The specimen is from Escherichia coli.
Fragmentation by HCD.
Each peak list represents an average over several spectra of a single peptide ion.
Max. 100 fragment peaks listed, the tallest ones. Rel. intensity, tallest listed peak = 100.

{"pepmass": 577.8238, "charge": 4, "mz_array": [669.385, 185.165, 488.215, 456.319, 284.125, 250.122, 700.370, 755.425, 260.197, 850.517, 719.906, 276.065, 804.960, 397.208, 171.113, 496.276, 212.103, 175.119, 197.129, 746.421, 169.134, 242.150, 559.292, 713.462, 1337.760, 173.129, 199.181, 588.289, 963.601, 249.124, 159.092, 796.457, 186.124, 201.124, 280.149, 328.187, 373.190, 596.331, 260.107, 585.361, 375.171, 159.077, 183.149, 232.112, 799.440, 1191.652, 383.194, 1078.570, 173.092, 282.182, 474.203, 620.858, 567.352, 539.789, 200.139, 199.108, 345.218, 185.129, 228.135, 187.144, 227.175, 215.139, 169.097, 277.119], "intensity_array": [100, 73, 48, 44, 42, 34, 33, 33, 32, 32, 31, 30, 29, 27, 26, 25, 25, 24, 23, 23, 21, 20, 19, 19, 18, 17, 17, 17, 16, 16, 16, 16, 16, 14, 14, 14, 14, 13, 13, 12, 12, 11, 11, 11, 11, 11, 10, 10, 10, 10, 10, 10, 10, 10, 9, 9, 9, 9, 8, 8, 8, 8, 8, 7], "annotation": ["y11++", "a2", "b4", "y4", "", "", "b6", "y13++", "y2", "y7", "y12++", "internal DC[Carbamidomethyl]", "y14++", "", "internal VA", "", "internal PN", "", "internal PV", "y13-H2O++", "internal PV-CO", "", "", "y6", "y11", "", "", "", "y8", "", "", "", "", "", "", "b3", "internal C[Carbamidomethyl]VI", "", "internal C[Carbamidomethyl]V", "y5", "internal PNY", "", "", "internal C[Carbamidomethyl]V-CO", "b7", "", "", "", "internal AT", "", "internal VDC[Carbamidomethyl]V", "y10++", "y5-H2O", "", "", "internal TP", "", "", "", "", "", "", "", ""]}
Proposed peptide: LVDC[Carbamidomethyl]VIVATPNYLHKEPVIK (99%)
Intensity explained: 61%
Backbone bonds with an ion: 13 of 19
Source protein: 2,7-anhydro-N-acetylneuraminate hydratase (nanY, P39353)
Residues: 60-79
Species: Escherichia coli
Residues whose order the peaks leave open: L1-D3, V5-I6, N11-Y12, P17-V18, I19-K20